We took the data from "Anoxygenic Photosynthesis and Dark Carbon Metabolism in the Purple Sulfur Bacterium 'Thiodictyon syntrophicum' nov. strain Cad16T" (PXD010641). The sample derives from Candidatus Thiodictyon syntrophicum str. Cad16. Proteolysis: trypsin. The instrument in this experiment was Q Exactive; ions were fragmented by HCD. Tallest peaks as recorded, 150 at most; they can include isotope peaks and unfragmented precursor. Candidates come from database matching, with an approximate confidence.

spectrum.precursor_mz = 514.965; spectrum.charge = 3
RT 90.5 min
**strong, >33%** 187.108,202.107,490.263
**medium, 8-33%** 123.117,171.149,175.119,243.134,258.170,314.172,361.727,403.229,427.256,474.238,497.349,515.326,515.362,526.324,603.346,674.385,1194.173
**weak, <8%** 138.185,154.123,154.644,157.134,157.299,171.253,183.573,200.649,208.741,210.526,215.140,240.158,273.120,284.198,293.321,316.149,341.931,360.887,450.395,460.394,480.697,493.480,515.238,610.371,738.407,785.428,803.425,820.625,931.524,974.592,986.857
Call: IEALVLTEALSIDR
Chance of being right: 99%
Molecular formula: C68H119N17O23; Theoretical neutral mass: 1541.8665 Da; Matched intensity: 33%; Backbone bonds with an ion: 10 of 13; Observed mass: 1541.873 Da; Order taken from the database: I1-E2, L6-T7, I12-D13
Explained peaks: {"175.119": "y1", "215.140": "a2", "243.134": "b2", "273.120": "y2-17", "284.198": "int ALV", "314.172": "b3", "316.149": "int SID", "403.229": "y3", "427.256": "b4", "490.263": "y4", "526.324": "b5", "603.346": "y5", "674.385": "y6", "803.425": "y7"}